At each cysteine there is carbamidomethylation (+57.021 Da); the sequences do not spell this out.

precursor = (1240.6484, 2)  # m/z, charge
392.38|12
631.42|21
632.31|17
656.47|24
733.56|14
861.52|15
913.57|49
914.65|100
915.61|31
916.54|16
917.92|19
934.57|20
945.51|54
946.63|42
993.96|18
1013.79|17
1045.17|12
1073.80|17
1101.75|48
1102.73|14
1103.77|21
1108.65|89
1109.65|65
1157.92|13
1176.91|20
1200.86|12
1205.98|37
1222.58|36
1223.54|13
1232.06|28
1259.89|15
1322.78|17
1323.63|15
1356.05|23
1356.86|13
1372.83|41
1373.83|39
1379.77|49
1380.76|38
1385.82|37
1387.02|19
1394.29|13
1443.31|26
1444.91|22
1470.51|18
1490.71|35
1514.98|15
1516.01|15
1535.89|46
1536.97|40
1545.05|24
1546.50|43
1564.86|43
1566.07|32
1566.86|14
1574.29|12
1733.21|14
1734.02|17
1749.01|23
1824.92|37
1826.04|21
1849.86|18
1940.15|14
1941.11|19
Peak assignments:
| m/z | ion |
|---|---|
| 392.38 | y4 |
| 733.56 | y7 +IVE |
| 945.51 | y9 +PD |
| 1108.65 | y10 +Y |
| 1322.78 | y12 +TI |
| 1379.77 | y13 +G |
| 1564.86 | y15 +GQ |
| 1824.92 | y17 +FL |
| 1940.15 | y18 +D |
| 1176.91 | y22²⁺ |
| 656.47 | b6 |
| 916.54 | b8 +FL |
| 1101.75 | b10 +GQ |
| 1372.83 | b13 +GTI |
| 1535.89 | b14 +Y |
| 1045.17 | b19²⁺ |
| 1232.06 | parent-H2O²⁺ |
| 1102.73 | b10 iso1 |
| 1109.65 | y10 iso1 |
| 1323.63 | y12 iso1 |
| 1373.83 | b13 iso1 |
| 1380.76 | y13 iso1 |
| 1536.97 | b14 iso1 |
| 1826.04 | y17 iso1 |
| 1941.11 | y18 iso1 |
Shortlist: {"KLEGIDFLGQGTIYPDIVESGTK": 0.99}
PTMs: none; Monoisotopic mass: 2479.2846 Da; Mass error: -1.0 ppm

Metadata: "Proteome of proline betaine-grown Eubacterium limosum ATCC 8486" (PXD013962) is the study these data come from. Origin (species): Eubacterium limosum. Proteins were digested with trypsin. The measurements were made on Orbitrap Fusion. Fragments were measured at unit resolution, so match them within 0.5 m/z.